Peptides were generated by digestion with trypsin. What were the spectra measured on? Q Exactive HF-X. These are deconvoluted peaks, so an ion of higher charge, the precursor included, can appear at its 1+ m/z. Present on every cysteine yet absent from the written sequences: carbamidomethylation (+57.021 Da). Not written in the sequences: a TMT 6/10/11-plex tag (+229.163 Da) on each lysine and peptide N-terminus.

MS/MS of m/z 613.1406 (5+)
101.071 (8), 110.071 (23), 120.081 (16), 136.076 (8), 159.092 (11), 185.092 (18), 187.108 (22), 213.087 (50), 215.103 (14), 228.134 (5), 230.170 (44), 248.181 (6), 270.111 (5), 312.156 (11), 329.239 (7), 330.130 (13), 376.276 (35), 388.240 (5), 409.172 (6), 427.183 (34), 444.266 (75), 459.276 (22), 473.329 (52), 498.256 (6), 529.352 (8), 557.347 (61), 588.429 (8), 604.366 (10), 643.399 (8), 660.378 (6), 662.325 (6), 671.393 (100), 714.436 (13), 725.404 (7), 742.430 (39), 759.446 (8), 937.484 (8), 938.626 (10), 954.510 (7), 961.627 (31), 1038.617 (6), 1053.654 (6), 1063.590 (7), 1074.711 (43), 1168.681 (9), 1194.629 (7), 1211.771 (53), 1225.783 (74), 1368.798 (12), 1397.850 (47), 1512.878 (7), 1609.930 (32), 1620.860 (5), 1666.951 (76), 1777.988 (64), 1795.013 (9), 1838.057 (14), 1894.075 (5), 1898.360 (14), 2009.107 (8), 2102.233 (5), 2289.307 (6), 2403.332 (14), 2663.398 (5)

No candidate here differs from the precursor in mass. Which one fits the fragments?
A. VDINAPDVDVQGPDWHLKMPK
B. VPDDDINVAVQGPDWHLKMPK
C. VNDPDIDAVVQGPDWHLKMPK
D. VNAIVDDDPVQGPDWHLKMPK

A
Totals of matched b and y ions: 19 for A, 13 for B, 13 for C and 13 for D.

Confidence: 99%
Peak identities:
mz,ion
671.393,b4
1666.951,y10
444.266,b2
1777.988,y11-NH3
557.347,b3
1211.771,y6
473.329,y2
213.087,internal-PD
1397.850,y7
230.170,tag ion
1074.711,y5
742.430,b5
376.276,y1
427.183,internal-PDVD
1609.930,y9
961.627,y4
110.071,Imm-H
187.108,internal-DV-CO
185.092,internal-PD-CO
215.103,internal-DV
714.436,a5
330.130,internal-DVD
159.092,Imm-W
312.156,internal-PDV
604.366,y3
1795.013,y11
643.399,a4
937.484,b7-NH3
2009.107,y13
529.352,a3
101.071,Imm-Q
954.510,b7
329.239,b1
1512.878,y8
725.404,b5-NH3
270.111,internal-GPD
228.134,internal-IN
1894.075,y12